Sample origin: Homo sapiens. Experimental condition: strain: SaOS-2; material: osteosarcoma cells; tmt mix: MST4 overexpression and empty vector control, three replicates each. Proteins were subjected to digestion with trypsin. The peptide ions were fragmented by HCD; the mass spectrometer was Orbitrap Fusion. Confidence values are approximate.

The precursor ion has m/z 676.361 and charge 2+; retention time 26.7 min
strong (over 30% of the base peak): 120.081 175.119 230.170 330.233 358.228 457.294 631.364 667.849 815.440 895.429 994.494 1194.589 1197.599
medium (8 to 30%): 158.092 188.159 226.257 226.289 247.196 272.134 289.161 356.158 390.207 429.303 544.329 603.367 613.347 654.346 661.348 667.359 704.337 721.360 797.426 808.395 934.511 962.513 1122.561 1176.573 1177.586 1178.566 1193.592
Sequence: [+229.1629]-QVSSPSFTNR (confident, 99%)
Modified residues: a TMT 6/10/11-plex tag on the N-terminus
Chemical formula: C55[13C]4H95N16[15N]O19
Monoisotopic mass: 1350.7095 Da
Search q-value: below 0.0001
Protein match: Leucine zipper protein 1 (LUZP1, Q86V48)
Residues: 420-429
Protein's organism: Homo sapiens
Explained peaks: b1 = 358.23; whole tag = 230.17; y1 = 175.12; y9 = 994.49; imm(F) = 120.08; b4 = 631.36; a1 = 330.23; y8 = 895.43; b2 = 457.29; b6 = 815.44; prec-NH3++ = 667.85; b3 = 544.33; b9 = 1177.59; y6 = 721.36; b4-H2O = 613.35; b6-H2O = 797.43; y2-NH3 = 272.13; y6-NH3 = 704.34; prec-H2O++ = 667.36; y7 = 808.40; y3 = 390.21; a7 = 934.51; y1-NH3 = 158.09; b7 = 962.51; a2 = 429.30; y2 = 289.16; a4 = 603.37